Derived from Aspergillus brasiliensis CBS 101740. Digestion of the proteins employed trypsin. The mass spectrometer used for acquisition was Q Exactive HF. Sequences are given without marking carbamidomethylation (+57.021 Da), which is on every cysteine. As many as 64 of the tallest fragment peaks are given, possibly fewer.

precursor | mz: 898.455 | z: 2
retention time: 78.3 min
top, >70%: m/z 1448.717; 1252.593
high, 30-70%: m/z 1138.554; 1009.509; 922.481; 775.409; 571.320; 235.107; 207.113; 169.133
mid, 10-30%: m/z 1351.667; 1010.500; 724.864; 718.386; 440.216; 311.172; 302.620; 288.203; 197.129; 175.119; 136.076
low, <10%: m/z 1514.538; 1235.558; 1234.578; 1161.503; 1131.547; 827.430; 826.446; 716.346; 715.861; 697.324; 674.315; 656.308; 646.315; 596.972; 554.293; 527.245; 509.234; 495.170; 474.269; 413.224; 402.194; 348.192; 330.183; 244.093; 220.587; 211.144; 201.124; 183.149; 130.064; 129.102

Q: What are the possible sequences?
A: AYLPVNESFGFPGELR (confidence 99%)

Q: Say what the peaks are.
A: 136.076 Y immonium; 169.133 PV-CO internal; 175.119 y1; 183.149 LP-CO internal; 197.129 PV internal; 207.113 a2; 211.144 LP internal; 235.107 b2; 244.093 NE internal; 288.203 y2; 311.172 PVN internal; 330.183 b3-H2O; 348.192 b3; 440.216 PVNE internal; 474.269 y4; 527.245 PVNES internal; 554.293 y5-NH3; 571.320 y5; 674.315 PVNESF internal; 715.861 y13-H2O++; 716.346 y13-NH3++; 718.386 y6; 724.864 y13++; 775.409 y7; 922.481 y8; 1009.509 y9; 1138.554 y10; 1234.578 y11-H2O; 1235.558 y11-NH3; 1252.593 y11; 1351.667 y12; 1448.717 y13

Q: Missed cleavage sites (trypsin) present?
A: Count: 0.

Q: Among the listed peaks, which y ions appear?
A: y1, y2, y4, y5, y6, y7, y8, y9, y10, y11, y12 and y13.